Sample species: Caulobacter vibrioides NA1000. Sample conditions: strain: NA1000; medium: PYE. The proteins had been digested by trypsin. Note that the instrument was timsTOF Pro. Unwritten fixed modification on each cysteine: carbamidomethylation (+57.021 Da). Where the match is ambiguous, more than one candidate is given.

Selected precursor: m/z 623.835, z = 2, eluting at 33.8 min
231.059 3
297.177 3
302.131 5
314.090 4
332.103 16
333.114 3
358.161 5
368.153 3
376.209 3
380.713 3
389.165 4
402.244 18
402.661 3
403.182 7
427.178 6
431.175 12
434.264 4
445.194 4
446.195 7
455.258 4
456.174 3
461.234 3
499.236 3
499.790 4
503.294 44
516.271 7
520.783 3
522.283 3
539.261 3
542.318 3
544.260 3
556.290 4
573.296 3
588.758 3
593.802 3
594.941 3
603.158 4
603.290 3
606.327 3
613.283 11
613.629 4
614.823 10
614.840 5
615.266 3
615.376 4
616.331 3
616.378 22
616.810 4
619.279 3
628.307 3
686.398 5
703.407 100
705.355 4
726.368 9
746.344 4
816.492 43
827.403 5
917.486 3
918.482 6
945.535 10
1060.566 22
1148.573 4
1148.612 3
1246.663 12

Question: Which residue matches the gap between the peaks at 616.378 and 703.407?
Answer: That is a gap of 87.029, so it matches serine (S) (residue mass 87.032).

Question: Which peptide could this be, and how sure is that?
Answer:
1) VSDQ(deam)LSLTGGLR | 0.99

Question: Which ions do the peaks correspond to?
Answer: b3+ (302.131) | internal DQ(deam)L (358.161) | y4+ (402.244) | a4+ (403.182) | b4+ (431.175) | internal SDQ(deam)L (445.194) | y5+ (503.294) | b5+ (544.260) | b6-H2O+ (613.283) | precursor-H2O++ (614.823) | y6+ (616.378) | y7+ (703.407) | b7-H2O+ (726.368) | y8+ (816.492) | b8-H2O+ (827.403) | y9+ (945.535) | y10+ (1060.566) | precursor+ (1246.663)

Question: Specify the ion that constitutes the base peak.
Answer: m/z 703.407 is assigned as y7+, that is, the last 7 residues (SLTGGLR), charge 1+.

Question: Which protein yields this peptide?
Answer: TonB-dependent receptor (CCNA_02048, A0A0H3C9P0), residues 420 to 431.